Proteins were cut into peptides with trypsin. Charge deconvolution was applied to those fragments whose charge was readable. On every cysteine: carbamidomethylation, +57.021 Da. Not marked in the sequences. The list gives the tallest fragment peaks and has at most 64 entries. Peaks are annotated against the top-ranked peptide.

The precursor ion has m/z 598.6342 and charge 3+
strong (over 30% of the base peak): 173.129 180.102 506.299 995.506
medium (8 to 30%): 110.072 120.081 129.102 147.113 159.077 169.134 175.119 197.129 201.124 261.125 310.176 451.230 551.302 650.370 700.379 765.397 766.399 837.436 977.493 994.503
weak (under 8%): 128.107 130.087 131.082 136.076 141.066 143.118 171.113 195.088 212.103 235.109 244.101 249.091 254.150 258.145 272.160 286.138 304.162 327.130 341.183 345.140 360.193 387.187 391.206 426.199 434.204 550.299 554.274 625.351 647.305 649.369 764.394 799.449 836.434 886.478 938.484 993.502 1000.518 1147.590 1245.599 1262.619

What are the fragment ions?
[(110.07, "imm(H)"), (120.08, "imm(F)"), (129.10, "y_1-H2O"), (130.09, "y_1-NH3"), (136.08, "imm(Y)"), (147.11, "y_1"), (197.13, "b_2-CH4SO"), (254.15, "internal-TGI-H2O"), (261.13, "b_2"), (272.16, "internal-TGI"), (286.14, "internal-GID"), (310.18, "y_2"), (360.19, "internal-PVY"), (387.19, "internal-TGID"), (391.21, "internal-VGHP"), (506.30, "y_4"), (647.31, "b_6"), (700.38, "y_6"), (799.45, "y_7"), (886.48, "y_8"), (1000.52, "y_9"), (1147.59, "y_10"), (1245.60, "y_11-NH3"), (1262.62, "y_11")]

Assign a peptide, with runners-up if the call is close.
IM[+15.9949]TGIDFNSVGHPVYK (0.99)

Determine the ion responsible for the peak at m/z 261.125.
Assignment for m/z 261.125: b_2, i.e. the first 2 residues (IM), charge 1+.

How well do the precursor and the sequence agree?
Theoretical m/z 598.6345; mass error -0.6 ppm.